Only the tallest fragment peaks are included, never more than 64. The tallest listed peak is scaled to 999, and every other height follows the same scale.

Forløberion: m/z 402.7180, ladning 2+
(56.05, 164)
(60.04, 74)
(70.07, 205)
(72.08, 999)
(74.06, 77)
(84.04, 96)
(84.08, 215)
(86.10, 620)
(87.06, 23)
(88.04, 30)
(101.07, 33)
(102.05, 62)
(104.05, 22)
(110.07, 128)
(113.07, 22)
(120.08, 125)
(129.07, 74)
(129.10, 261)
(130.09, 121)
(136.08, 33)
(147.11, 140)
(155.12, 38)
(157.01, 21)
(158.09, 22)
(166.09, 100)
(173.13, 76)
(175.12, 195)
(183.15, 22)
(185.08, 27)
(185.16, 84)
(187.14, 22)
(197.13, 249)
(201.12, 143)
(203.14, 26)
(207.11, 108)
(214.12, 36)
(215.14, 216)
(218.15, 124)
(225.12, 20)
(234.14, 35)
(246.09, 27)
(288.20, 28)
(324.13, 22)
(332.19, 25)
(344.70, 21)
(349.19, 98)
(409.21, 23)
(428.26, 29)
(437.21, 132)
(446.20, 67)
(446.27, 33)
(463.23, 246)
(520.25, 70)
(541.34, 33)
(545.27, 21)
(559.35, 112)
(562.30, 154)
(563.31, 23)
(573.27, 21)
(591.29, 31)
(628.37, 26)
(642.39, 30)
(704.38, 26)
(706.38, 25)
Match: EIVNMAK (very high)
Mods: none; Elemental formula: C34H61N9O11S; Backbone bonds with an ion: 5 of 6; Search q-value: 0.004; Species: Saccharomyces cerevisiae
Interpreted peaks:
(56.05, 164) <unknown>
(60.04, 74) <unknown>
(70.07, 205) <unknown>
(72.08, 999) <immonium V>
(74.06, 77) <unknown>
(84.04, 96) <immonium E-H2O>
(84.08, 215) <immonium K-NH3>
(86.10, 620) <immonium L/I>
(87.06, 23) <immonium N>
(88.04, 30) <unknown>
(101.07, 33) <unknown>
(102.05, 62) <a1>
(104.05, 22) <immonium M>
(110.07, 128) <unknown>
(113.07, 22) <unknown>
(120.08, 125) <unknown>
(129.07, 74) <unknown>
(129.10, 261) <y1-H2O>
(130.09, 121) <y1-NH3>
(136.08, 33) <unknown>
(147.11, 140) <y1>
(155.12, 38) <unknown>
(157.01, 21) <unknown>
(158.09, 22) <unknown>
(166.09, 100) <unknown>
(173.13, 76) <unknown>
(175.12, 195) <unknown>
(183.15, 22) <unknown>
(185.08, 27) <unknown>
(185.16, 84) <unknown>
(187.14, 22) <unknown>
(197.13, 249) <unknown>
(201.12, 143) <y2-NH3>
(203.14, 26) <unknown>
(207.11, 108) <unknown>
(214.12, 36) <internal-VN>
(215.14, 216) <a2>
(218.15, 124) <y2>
(225.12, 20) <b2-H2O>
(234.14, 35) <unknown>
(246.09, 27) <internal-NM>
(288.20, 28) <unknown>
(324.13, 22) <unknown>
(332.19, 25) <unknown>
(344.70, 21) <unknown>
(349.19, 98) <y3>
(409.21, 23) <unknown>
(428.26, 29) <unknown>
(437.21, 132) <unknown>
(446.20, 67) <y4-NH3>
(446.27, 33) <unknown>
(463.23, 246) <y4>
(520.25, 70) <unknown>
(541.34, 33) <unknown>
(545.27, 21) <y5-NH3>
(559.35, 112) <unknown>
(562.30, 154) <y5>
(563.31, 23) <unknown>
(573.27, 21) <unknown>
(591.29, 31) <unknown>
(628.37, 26) <unknown>
(642.39, 30) <unknown>
(704.38, 26) <unknown>
(706.38, 25) <unknown>

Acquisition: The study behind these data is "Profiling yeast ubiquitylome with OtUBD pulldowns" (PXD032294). The sample under study is from Saccharomyces cerevisiae. Protease used: trypsin. Source instrument: Q Exactive.